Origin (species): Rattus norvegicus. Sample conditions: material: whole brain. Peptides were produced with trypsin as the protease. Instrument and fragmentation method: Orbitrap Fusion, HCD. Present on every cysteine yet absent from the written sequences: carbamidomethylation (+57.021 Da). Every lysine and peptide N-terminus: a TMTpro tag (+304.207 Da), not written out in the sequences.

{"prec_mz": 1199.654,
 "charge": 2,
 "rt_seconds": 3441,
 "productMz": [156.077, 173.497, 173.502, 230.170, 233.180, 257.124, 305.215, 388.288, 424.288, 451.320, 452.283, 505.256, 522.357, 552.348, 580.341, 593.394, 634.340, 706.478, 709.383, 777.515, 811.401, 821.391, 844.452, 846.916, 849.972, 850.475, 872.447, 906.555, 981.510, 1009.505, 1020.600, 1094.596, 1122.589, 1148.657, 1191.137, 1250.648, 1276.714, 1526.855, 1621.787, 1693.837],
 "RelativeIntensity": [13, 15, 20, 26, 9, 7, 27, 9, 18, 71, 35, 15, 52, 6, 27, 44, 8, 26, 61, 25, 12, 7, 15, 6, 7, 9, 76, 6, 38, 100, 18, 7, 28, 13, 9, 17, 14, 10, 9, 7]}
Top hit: FQEYHIQQNEALAAK - high
Modified residues: only the fixed ones
Chemical formula: C96[13C]14H170N24[15N]4O31
Calculated monoisotopic mass: 2397.2938 Da
Bonds covered: 14 of 14
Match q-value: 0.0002
Taxon: Rattus norvegicus
Residues the ladder does not order: none
Peak annotations:
| m/z | ion |
|---|---|
| 451.32 | y1 +K |
| 522.36 | y2 +A |
| 593.39 | y3 +A |
| 706.48 | y4 +L |
| 777.52 | y5 +A |
| 906.56 | y6 +E |
| 1020.60 | y7 +N |
| 1148.66 | y8 +Q |
| 1276.71 | y9 +Q |
| 1526.86 | y11 +HI |
| 452.28 | b1 +F |
| 580.34 | b2 +Q |
| 709.38 | b3 +E |
| 872.45 | b4 +Y |
| 1009.51 | b5 +H |
| 1122.59 | b6 +I |
| 1250.65 | b7 +Q |
| 1621.79 | b10 +QNE |
| 811.40 | b10++ |
| 846.92 | b11++ +A |
| 424.29 | a1 |
| 552.35 | a2 |
| 844.45 | a4 |
| 981.51 | a5 |
| 1094.60 | a6 |
| 1191.14 | prec-NH3++ |
| 257.12 | int(QQ) |
| 305.22 | tag ion |